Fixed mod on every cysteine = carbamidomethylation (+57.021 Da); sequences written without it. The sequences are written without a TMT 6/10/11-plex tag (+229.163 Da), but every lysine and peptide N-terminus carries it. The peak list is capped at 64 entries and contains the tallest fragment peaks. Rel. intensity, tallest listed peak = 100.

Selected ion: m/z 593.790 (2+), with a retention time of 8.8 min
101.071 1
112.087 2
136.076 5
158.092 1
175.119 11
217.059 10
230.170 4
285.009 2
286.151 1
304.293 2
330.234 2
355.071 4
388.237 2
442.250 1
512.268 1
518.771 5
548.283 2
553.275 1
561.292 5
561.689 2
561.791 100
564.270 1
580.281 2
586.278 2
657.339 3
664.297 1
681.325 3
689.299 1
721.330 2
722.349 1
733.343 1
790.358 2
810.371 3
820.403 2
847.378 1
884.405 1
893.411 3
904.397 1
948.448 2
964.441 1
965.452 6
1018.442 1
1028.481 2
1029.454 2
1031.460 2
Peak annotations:
175.119  y1
580.281  y4
681.325  y5
810.371  y6
721.330  b4
884.405  b5
158.092  y1-NH3
286.151  y2-NH3
664.297  y5-NH3
442.250  b2-CH4SO
657.339  b4-CH4SO
820.403  b5-CH4SO
561.791  p-CH4SO++
101.071  immonium Q
112.087  immonium R-NH3
136.076  immonium Y
230.170  intact tag
Peptide: M[Oxidation]ETNYQR
Confidence: probable, 90%
Modified residues: oxidation on M1; Chemical formula: C46[13C]4H80N13[15N]O17S; Theoretical neutral mass: 1185.5651 Da; Intensity explained: 68%; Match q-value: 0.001; Order not shown by the fragments: none

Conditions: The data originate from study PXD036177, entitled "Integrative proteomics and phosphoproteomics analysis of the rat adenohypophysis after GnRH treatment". Species sampled: Rattus norvegicus. Sample conditions: material: adenohypophysis; multiplexed conditions: negative control and GnRH (gonadorelin) treated. Protein digestion was performed with trypsin. Spectra were recorded on Q Exactive HF using HCD fragmentation.